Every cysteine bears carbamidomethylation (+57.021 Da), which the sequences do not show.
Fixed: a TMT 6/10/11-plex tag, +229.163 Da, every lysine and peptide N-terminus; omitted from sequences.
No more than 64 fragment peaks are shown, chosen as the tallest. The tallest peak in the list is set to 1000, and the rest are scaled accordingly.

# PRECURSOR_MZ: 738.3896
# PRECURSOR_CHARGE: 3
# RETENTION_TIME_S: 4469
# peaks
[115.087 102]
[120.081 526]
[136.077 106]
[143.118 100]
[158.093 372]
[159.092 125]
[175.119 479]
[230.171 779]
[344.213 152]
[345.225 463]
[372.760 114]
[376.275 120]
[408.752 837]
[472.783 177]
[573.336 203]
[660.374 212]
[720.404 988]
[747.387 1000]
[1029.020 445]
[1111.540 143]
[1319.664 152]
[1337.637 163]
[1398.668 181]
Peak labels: 175.119 = y1 | 345.225 = y3 | 573.336 = y5 | 720.404 = y6 | 1111.540 = y9 | 344.213 = b1 | 408.752 = b3^2 | 472.783 = b4^2 | 747.387 = b9^2 | 158.093 = y1-17 | 120.081 = imm F | 230.171 = intact tag
What it could be:
  NKDQGTFEDFVEGLR (confidence 0.99)
Mods: only the fixed ones
Molecular formula: C92[13C]8H155N23[15N]2O31
Calculated mass: 2212.1530 Da
Mass error: -2.7 ppm
Intensity explained: 77%
Backbone bonds with an ion: 8 of 14
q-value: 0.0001

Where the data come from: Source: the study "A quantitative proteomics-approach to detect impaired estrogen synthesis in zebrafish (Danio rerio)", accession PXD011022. Organism of origin: Danio rerio. Digestion: trypsin. MS instrument: Q Exactive.